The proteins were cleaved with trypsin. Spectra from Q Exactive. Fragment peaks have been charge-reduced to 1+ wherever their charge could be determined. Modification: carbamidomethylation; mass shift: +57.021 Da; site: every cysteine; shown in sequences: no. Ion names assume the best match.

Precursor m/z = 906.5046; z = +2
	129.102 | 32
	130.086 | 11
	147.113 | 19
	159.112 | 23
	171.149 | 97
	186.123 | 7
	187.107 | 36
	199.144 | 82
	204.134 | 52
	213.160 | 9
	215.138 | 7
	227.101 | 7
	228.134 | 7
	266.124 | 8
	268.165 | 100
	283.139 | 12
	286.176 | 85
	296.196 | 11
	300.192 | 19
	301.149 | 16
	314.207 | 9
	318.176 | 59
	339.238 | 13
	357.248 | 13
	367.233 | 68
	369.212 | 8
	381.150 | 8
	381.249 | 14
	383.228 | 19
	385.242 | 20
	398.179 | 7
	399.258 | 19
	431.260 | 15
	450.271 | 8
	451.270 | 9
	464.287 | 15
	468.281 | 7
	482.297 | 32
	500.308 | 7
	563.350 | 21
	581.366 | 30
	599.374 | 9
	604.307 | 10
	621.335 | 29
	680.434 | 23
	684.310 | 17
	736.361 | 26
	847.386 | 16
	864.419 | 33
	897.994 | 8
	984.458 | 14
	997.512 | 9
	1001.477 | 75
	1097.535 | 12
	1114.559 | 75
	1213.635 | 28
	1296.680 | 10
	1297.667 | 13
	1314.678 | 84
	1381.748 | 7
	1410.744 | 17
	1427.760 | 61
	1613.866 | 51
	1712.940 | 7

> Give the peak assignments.
147.113 (y1) | 204.134 (y2) | 318.176 (y3) | 431.260 (y4) | 621.335 (y5) | 736.361 (y6) | 864.419 (y7) | 1001.477 (y8) | 1114.559 (y9) | 1213.635 (y10) | 1314.678 (y11) | 1427.760 (y12) | 1613.866 (y14) | 1712.940 (y15) | 199.144 (b2) | 286.176 (b3) | 385.242 (b4) | 599.374 (b6) | 1381.748 (b12) | 129.102 (y1-H2O) | 130.086 (y1-NH3) | 186.123 (y2-H2O) | 187.107 (y2-NH3) | 301.149 (y3-NH3) | 604.307 (y5-NH3) | 847.386 (y7-NH3) | 984.458 (y8-NH3) | 1097.535 (y9-NH3) | 1410.744 (y12-NH3) | 268.165 (b3-H2O) | 367.233 (b4-H2O) | 581.366 (b6-H2O) | 680.434 (b7-H2O) | 171.149 (a2) | 357.248 (a4) | 897.994 (precursor-NH3^2+) | 213.160 (VL internal) | 215.138 (LT internal) | 228.134 (LN internal) | 266.124 (HQ internal) | 296.196 (VLT-H2O internal) | 300.192 (SVL internal) | 314.207 (VLT internal) | 381.150 (HQD internal) | 399.258 (VSVL internal)

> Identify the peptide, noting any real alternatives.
{"VVSVLTVLHQDW(kyn)LNGK": "90%"}

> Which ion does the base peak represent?
For m/z 268.165, the assignment is b3-H2O: the first 3 residues (VVS), charge 1+ after loss of water.